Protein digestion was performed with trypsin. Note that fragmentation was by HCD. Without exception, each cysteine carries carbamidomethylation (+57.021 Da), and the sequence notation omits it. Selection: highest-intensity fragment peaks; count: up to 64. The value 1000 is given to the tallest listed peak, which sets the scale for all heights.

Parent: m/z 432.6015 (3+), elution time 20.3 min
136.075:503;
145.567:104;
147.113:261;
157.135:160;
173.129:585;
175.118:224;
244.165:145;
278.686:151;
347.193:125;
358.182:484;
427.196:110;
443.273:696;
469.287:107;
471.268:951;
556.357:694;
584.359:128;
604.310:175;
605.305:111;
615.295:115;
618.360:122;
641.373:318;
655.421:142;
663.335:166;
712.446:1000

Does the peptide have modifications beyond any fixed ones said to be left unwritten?
None.

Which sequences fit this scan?
RSNIIGVGVRPK
Confidence: 0.99

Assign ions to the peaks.
y_7 (712.446) | b_4 (471.268) | a_4 (443.273) | y_5 (556.357) | b_3 (358.182) | b_6 (641.373) | y_1 (147.113) | y_5^2 (278.686) | y_2 (244.165) | y_6 (655.421) | b_5 (584.359)

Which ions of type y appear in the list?
y1, y2, y5, y6 and y7.